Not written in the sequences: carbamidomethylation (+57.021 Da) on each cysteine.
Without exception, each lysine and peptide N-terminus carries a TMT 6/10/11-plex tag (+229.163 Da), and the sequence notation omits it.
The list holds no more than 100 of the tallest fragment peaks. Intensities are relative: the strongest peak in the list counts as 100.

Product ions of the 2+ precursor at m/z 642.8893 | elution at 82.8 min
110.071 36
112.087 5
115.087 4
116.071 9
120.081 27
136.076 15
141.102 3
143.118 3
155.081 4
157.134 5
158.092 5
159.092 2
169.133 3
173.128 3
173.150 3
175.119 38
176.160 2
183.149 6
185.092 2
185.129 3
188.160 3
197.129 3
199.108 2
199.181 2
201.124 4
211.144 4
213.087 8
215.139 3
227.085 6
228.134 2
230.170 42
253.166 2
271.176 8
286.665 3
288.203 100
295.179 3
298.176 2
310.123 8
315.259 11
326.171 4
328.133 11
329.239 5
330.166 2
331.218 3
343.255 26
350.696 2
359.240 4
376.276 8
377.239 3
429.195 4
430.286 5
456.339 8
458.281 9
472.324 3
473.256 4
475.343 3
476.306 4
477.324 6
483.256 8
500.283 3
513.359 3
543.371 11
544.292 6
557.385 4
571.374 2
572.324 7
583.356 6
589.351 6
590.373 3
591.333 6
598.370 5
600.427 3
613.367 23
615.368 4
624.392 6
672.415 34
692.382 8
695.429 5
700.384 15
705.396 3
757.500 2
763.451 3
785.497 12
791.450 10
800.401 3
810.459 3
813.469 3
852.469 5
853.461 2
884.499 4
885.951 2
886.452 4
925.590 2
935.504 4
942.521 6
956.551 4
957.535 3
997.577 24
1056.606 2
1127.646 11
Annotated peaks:
175.119  y_1 +R
288.203  y_2 +I
500.283  y_4 +PD
613.367  y_5 +L
942.521  y_8 +LTD
343.255  b_1 +L
456.339  b_2 +L
557.385  b_3 +T
672.415  b_4 +D
785.497  b_5 +L
997.577  b_7 +PD
158.092  y_1-NH3
271.176  y_2-NH3
483.256  y_4-NH3
315.259  a_1
757.500  a_5
326.171  DLP internal
330.166  LTD internal
112.087  R-NH3 immonium
230.170  tag ion
Best hit: LLTDLPDIR
Assignment confidence: confident, 99%
Monoisotopic mass: 1283.7652 Da
Mass error: -0.9 ppm
Intensity explained: 46%
Backbone bonds with an ion: 7 of 8
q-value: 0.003
Order not fixed by the main ion series: P6-D7

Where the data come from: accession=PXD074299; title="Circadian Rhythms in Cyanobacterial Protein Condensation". organism=Synechococcus elongatus PCC 7942 = FACHB-805. Recorded for this sample: strain: PCC 7942; time: dawn; extract: insoluble pellet fraction. Proteins were subjected to digestion with trypsin. MS2 spectra: HCD, acquired on Orbitrap Fusion Lumos.